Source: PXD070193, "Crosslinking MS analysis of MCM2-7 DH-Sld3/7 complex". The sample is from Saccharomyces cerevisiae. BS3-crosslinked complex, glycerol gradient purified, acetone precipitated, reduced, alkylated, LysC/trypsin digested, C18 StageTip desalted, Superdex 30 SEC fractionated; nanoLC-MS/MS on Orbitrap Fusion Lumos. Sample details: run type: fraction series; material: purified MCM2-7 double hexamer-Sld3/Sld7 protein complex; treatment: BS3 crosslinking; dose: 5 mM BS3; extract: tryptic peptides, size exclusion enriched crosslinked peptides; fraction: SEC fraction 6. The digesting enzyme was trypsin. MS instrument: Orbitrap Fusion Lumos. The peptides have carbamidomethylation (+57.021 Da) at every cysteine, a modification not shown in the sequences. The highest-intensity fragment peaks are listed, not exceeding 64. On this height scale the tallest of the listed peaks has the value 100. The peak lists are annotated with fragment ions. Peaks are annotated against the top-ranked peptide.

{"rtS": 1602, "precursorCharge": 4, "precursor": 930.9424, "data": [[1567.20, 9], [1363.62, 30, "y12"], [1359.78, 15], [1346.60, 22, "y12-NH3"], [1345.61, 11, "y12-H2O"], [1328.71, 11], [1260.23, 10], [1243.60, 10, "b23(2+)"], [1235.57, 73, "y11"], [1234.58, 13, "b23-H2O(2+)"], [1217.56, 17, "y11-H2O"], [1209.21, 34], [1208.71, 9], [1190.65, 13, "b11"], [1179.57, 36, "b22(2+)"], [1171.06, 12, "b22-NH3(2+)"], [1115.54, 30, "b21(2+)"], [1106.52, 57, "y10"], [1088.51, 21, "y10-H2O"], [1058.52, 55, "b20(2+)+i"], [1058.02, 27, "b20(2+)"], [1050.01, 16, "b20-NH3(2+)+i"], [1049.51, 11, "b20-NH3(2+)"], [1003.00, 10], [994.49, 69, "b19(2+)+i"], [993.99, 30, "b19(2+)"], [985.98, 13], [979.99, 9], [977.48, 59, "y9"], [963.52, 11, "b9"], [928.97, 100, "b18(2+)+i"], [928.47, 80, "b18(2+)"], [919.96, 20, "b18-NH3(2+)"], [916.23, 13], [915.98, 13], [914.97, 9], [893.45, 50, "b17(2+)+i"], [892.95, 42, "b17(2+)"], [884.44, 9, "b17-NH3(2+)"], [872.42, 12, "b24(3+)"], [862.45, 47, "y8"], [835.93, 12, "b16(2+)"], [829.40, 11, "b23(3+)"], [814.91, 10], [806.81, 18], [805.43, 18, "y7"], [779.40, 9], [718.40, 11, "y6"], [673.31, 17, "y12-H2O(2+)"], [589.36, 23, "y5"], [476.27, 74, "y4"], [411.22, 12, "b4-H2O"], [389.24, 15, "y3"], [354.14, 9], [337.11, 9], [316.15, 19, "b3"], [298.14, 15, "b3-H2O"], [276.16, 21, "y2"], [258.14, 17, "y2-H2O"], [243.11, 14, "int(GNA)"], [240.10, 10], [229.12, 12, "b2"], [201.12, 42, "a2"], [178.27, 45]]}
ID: DISIANHVINIHTGNANAMQN[Deamidated]QQEEN[Deamidated]GSEISIEK
Chance of being right: 50%
Competing matches: DISIANHVINIHTGNANAMQ[Deamidated]NQQEEN[Deamidated]GSEISIEK (30%); DISIANHVINIHTGNAN[Deamidated]AMQNQQEEN[Deamidated]GSEISIEK (10%)
The fragments leave the site open.
Protein's organism: Saccharomyces cerevisiae